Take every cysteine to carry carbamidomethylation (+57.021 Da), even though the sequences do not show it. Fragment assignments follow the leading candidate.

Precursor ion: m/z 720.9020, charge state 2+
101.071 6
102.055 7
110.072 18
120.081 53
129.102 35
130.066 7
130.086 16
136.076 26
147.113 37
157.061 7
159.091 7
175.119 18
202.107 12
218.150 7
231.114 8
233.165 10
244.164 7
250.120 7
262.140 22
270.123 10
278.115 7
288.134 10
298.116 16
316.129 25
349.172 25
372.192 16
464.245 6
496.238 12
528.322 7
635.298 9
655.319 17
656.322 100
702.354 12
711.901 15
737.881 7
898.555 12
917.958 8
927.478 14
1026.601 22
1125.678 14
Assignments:
y1 +K	147.113
y2 +A	218.150
y5 +PVN	528.322
y8 +TLR	898.555
y9 +Q	1026.601
y10 +V	1125.678
b2 +[Acetyl]-SW	316.129
y1-H2O	129.102
y1-NH3	130.086
b2-H2O	298.116
a1	102.055
a2	288.134
p-H2O(2+)	711.901
imm. Q	101.071
imm. W	159.091
Best candidate: [Acetyl]-SWVQTLRPVNAK
Conf.: highly likely
Alternative assignments: none
Modified residues: acetylation on the N-terminus | Molecular formula: C65H105N19O18 | Calculated mass: 1439.7885 Da | Matched intensity: 35% | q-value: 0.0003

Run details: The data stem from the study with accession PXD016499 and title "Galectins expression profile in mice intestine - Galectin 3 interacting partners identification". Taxon: Mus musculus. Sample details: strain: C57BL/6; material: jejunum enterocytes. The protease here was trypsin. Fragmentation was done with HCD.